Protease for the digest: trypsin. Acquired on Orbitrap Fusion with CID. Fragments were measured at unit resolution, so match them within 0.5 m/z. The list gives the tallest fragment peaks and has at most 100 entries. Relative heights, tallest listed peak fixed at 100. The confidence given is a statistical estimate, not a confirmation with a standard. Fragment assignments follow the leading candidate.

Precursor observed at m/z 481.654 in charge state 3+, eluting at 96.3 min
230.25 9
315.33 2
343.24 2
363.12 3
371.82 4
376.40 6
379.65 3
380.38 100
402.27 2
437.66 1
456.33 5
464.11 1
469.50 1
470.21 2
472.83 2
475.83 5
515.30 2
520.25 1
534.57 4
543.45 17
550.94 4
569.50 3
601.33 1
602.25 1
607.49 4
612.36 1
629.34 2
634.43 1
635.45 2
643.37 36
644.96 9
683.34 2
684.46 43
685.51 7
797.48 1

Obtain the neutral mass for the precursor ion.
Mass (neutral) 1441.940 Da, computed as (m/z − 1.00728) × 3.

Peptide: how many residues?
Its length is 8 residues.

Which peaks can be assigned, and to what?
y1 +K[TMT6plex] 376.40, y4^2 +LNR 380.38, y7^2 +LLD 550.94, b1 +[TMT6plex]-L 343.24, b2 +L 456.33, b3 +L 569.50, b4 +D 684.46, b7^2 +LNR 534.57, y3-NH3 629.34, a1 315.33, parent-H2O^3 475.83, b4 M+1 685.51

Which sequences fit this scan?
[TMT6plex]-LLLDLNRK[TMT6plex] (confident)

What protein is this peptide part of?
ABC transporter H family member 2 (PAPYR_7262, A0ABQ8UHH4), residues 228 to 235.

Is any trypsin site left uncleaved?
Yes; the enzyme missed 1, after R7.

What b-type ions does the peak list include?
b1, b2, b3, b4 and b7.

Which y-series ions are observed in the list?
y1, y4 and y7.